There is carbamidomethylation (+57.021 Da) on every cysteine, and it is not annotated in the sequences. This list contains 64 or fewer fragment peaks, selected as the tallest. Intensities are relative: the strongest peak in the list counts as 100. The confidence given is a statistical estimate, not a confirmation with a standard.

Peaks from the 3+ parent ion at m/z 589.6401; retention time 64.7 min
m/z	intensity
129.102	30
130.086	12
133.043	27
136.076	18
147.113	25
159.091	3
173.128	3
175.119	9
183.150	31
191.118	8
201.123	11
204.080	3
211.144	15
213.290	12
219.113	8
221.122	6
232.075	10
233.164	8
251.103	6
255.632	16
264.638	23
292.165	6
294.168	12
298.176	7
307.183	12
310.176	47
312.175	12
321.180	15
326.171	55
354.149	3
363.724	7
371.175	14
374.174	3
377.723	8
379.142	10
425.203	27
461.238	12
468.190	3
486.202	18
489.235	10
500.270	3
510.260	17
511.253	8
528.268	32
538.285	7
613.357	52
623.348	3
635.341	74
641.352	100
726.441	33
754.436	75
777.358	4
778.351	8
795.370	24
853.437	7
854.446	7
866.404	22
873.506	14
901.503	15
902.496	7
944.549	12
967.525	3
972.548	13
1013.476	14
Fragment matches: 129.102: y1-H2O; 130.086: y1-NH3; 133.043: imm. C(cam); 136.076: imm. Y; 147.113: y1; 173.128: internal SL-CO; 183.150: internal PI-CO; 191.118: internal FA-CO; 201.123: internal SL; 204.080: internal AC-CO; 211.144: internal PI; 219.113: internal FA; 221.122: b3^2; 232.075: internal AC; 255.632: b4-H2O^2; 264.638: b4^2; 292.165: y2-H2O; 294.168: b2; 310.176: y2; 312.175: b5-H2O^2; 321.180: b5^2; 326.171: internal PID; 371.175: internal CPI; 377.723: b6^2; 379.142: internal FAC; 425.203: y3; 486.202: internal CPID; 489.235: internal PIDY; 500.270: a4; 510.260: b4-H2O; 528.268: b4; 538.285: y4; 613.357: a5; 635.341: y5; 641.352: b5; 726.441: a6; 754.436: b6; 777.358: y6-H2O; 778.351: y6-NH3; 795.370: y6; 866.404: y7; 873.506: a7; 901.503: b7; 944.549: a8; 972.548: b8; 1013.476: y8
Match: RHFSLLFACPIDYK
Chance of being right: 0.99
Mods: only the fixed ones | Calculated monoisotopic mass: 1765.8974 Da | Bonds covered: 12 of 13 | Observed mass: 1765.898 Da | Residues the ladder does not order: R1-H2

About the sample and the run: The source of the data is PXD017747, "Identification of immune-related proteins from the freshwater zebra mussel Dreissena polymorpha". The sample material stems from Dreissena polymorpha. Protein cleavage by trypsin. The spectra were recorded on Q Exactive HF.